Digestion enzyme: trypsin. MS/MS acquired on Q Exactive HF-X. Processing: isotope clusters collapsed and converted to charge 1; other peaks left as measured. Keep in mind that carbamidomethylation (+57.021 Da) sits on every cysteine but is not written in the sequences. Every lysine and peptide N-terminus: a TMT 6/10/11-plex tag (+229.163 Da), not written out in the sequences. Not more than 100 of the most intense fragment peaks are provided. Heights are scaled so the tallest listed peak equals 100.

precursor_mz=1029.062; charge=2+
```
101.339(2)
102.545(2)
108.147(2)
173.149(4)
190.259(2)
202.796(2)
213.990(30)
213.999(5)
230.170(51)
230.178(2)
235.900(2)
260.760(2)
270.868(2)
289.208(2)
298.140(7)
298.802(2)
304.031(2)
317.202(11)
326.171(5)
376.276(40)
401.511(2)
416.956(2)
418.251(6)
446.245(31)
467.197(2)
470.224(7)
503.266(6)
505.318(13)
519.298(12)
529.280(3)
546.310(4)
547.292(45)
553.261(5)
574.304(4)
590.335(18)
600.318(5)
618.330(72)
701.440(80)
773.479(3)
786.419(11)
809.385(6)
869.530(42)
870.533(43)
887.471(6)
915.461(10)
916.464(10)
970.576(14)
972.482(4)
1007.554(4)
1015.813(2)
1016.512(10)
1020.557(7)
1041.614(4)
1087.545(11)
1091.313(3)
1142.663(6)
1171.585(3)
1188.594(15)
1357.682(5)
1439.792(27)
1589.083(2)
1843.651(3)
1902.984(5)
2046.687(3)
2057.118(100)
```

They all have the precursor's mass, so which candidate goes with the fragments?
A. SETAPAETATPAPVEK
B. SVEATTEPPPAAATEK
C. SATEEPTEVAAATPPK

A, that is, SETAPAETATPAPVEK.

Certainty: 0.99
Peak labels:
  376.276 y1+ +K
  505.318 y2+ +E
  701.440 y4+ +PV
  869.530 y6+ +PA
  970.576 y7+ +T
  1041.614 y8+ +A
  1142.663 y9+ +T
  1439.792 y12+ +PAE
  317.202 b1+ +S
  446.245 b2+ +E
  547.292 b3+ +T
  618.330 b4+ +A
  786.419 b6+ +PA
  915.461 b7+ +E
  1016.512 b8+ +T
  1087.545 b9+ +A
  1188.594 b10+ +T
  529.280 b3-H2O+
  600.318 b4-H2O+
  289.208 a1+
  418.251 a2+
  519.298 a3+
  590.335 a4+
  887.471 a7+
  1020.557 prec-NH3++
  2057.118 prec+
  298.140 int. PAE
  326.171 int. PVE
  470.224 int. PAETA
  230.170 whole tag
  870.533 y6+ isotope
  916.464 b7+ isotope